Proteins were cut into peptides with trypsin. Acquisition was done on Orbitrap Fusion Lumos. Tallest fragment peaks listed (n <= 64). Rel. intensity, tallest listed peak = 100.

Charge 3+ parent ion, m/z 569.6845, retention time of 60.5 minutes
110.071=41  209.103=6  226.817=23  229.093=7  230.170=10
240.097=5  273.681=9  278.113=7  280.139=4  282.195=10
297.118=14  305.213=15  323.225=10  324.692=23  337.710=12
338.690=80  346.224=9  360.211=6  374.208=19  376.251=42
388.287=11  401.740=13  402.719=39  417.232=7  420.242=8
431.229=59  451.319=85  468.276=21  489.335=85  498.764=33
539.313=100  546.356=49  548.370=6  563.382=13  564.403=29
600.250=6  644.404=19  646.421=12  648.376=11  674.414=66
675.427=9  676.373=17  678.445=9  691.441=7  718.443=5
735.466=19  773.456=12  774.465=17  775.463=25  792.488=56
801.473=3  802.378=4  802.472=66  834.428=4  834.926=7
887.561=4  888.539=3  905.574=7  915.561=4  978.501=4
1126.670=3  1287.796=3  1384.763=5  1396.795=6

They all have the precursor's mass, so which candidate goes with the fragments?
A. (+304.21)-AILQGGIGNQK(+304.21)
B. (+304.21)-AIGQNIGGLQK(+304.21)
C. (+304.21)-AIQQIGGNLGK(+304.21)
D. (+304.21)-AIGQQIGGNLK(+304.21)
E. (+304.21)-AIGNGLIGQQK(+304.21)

Choice D, (+304.21)-AIGQQIGGNLK(+304.21). Match counts for b and y ions: 3 for A, 5 for B, 6 for C, 12 for D and 4 for E.

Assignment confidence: 99%
Fragment annotation:
451.319  y1
564.403  y2
678.445  y3
735.466  y4
792.488  y5
905.574  y6
376.251  b1
489.335  b2
546.356  b3
674.414  b4
802.472  b5
915.561  b6
718.443  y4-NH3
775.463  y5-NH3
888.539  y6-NH3
646.421  a4
887.561  a6
229.093  int GGN
305.213  intact tag